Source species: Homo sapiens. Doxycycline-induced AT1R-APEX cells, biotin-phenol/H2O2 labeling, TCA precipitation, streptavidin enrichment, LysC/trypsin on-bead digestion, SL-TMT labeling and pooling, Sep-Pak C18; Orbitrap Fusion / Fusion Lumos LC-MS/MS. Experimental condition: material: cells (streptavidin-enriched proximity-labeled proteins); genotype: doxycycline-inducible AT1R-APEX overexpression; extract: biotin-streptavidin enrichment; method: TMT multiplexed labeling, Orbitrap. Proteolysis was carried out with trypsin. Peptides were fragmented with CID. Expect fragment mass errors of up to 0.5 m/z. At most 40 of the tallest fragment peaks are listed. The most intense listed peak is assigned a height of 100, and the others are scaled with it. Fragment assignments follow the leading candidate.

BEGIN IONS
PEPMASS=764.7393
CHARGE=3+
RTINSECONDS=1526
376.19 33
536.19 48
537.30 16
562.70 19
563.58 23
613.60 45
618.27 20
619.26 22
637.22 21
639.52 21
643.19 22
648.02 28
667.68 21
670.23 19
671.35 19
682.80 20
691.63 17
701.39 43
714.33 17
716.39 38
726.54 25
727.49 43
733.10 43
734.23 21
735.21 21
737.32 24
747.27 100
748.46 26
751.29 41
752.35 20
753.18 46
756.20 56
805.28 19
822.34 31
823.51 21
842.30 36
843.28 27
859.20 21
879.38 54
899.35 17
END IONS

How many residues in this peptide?
A total of 19 residues.

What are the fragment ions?
376.19 y1, 536.19 y2, 637.22 y3, 751.29 y4, 822.34 y5, 643.19 b4, 714.33 b5, 842.30 b6, 899.35 b7, 562.70 b10++, 613.60 b11++, 879.38 b17++, 619.26 y3-H2O, 805.28 y5-NH3, 537.30 y2 M+1, 752.35 y4 M+1, 823.51 y5 M+1

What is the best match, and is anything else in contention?
(tmt)-NSVLAQGPGATSSAANTC(cam)K(tmt)
Match probability: 0.99
Other candidates: -